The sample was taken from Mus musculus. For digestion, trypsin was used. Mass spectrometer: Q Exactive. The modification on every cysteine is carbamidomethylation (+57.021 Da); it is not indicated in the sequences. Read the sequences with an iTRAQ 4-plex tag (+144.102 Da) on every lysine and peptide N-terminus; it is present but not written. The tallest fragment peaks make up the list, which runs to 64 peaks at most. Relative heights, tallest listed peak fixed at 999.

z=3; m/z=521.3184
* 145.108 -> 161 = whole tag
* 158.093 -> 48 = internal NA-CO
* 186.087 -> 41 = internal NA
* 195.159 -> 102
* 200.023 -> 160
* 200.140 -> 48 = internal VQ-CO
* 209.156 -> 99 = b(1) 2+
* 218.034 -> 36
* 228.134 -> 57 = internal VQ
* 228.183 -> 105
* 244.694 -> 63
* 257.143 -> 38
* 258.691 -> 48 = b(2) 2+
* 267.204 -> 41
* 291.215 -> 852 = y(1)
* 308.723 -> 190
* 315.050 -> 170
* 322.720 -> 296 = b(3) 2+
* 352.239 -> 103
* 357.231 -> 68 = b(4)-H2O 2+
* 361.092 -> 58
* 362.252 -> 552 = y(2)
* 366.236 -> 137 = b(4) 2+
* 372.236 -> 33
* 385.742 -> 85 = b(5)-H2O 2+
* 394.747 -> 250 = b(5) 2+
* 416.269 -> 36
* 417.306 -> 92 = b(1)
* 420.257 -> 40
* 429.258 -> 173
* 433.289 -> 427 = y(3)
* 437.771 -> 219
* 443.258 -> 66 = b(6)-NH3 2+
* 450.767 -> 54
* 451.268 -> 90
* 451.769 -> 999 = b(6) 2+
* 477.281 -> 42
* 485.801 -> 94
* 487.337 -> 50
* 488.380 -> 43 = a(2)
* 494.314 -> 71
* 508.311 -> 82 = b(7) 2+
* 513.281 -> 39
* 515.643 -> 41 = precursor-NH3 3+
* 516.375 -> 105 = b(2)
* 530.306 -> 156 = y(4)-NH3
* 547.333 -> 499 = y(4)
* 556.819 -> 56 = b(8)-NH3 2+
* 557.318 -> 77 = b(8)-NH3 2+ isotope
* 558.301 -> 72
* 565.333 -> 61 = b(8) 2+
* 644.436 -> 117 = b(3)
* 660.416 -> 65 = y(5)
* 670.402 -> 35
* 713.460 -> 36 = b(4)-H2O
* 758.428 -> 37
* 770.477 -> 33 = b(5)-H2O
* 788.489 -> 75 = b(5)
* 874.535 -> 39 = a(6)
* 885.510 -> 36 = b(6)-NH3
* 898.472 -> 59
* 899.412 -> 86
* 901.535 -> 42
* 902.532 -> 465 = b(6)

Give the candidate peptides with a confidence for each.
  KVQSGNINAAK	0.99

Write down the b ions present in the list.
b1, b2, b3, b4, b5, b6, b7 and b8.

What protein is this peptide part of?
T-complex protein 1 subunit gamma (Cct3, P80318), residues 21 to 31 (shared; other genes: 1).

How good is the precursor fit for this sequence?
Against the calculated m/z of 521.3177, the error is +1.3 ppm.